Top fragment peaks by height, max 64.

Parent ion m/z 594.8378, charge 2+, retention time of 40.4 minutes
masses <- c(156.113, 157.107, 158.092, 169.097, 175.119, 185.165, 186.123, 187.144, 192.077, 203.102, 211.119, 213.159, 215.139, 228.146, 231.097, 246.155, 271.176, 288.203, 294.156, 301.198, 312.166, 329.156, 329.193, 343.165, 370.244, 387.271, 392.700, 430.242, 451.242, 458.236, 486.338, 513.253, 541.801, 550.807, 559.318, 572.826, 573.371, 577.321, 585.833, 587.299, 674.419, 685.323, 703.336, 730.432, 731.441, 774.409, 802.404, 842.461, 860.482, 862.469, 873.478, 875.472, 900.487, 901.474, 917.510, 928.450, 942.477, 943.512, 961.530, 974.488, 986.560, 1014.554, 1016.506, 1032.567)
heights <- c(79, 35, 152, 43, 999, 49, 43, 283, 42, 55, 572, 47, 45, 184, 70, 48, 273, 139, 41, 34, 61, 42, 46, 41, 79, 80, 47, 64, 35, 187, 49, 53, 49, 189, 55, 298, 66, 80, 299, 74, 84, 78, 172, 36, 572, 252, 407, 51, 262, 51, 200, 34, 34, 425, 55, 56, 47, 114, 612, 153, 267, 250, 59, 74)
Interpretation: ARTEGTSVVLR
How sure: very high
Precursor mass error: -1.0 ppm | Intensity explained: 80% | Bonds covered: 10 of 10 | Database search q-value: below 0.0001 | Order not fixed by the main ion series: none
Assignments: 175.119 (y1 +R) | 288.203 (y2 +L) | 387.271 (y3 +V) | 486.338 (y4 +V) | 573.371 (y5 +S) | 674.419 (y6 +T) | 731.441 (y7 +G) | 860.482 (y8 +E) | 961.530 (y9 +T) | 559.318 (y10²⁺ +R) | 228.146 (b2 +AR) | 329.193 (b3 +T) | 458.236 (b4 +E) | 703.336 (b7 +GTS) | 802.404 (b8 +V) | 901.474 (b9 +V) | 451.242 (b9²⁺) | 1014.554 (b10 +L) | 157.107 (y1-H2O) | 158.092 (y1-NH3) | 271.176 (y2-NH3) | 370.244 (y3-NH3) | 943.512 (y9-H2O) | 550.807 (y10-NH3²⁺) | 211.119 (b2-NH3) | 312.166 (b3-NH3) | 685.323 (b7-H2O) | 343.165 (b7-H2O²⁺) | 392.700 (b8-H2O²⁺) | 301.198 (a3) | 430.242 (a4) | 774.409 (a8) | 873.478 (a9) | 986.560 (a10) | 585.833 (precursor-H2O²⁺) | 185.165 (int VL-CO) | 203.102 (int TE-CO) | 213.159 (int VL) | 231.097 (int TE)

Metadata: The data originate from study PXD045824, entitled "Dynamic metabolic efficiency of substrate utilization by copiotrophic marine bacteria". Organisms in this study: Alteromonas macleodii and Ruegeria pomeroyi DSS-3. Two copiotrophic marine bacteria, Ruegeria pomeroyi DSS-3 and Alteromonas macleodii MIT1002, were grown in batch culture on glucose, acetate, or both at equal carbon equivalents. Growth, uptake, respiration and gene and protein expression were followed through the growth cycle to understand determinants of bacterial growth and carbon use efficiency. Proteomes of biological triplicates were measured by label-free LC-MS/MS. Proteolytic enzyme: trypsin. MS instrument: Orbitrap Fusion.